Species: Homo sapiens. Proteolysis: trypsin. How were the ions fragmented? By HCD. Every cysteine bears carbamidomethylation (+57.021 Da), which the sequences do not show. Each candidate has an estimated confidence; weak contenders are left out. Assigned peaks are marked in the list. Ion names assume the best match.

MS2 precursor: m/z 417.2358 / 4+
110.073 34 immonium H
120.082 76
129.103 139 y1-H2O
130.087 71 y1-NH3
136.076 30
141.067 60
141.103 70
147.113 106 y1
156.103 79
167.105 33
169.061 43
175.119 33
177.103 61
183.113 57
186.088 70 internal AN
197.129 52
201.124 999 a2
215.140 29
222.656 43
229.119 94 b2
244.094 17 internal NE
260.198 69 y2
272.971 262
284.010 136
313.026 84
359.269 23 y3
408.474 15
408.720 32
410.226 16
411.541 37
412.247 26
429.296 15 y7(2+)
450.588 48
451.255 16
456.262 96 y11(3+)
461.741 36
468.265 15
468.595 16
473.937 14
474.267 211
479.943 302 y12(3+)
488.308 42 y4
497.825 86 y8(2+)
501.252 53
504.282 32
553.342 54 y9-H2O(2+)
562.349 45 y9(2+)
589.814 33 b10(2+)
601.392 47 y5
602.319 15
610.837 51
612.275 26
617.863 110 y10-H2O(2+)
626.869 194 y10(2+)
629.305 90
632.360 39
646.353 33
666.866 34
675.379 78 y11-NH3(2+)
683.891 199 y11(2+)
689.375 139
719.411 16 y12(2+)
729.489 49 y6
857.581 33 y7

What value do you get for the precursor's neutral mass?
1664.914 Da, i.e. (m/z − 1.00728) × 4.

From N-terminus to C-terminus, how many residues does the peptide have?
It has 14 residues.

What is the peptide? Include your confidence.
{"DIANEEHKKIEVLK": "99%"}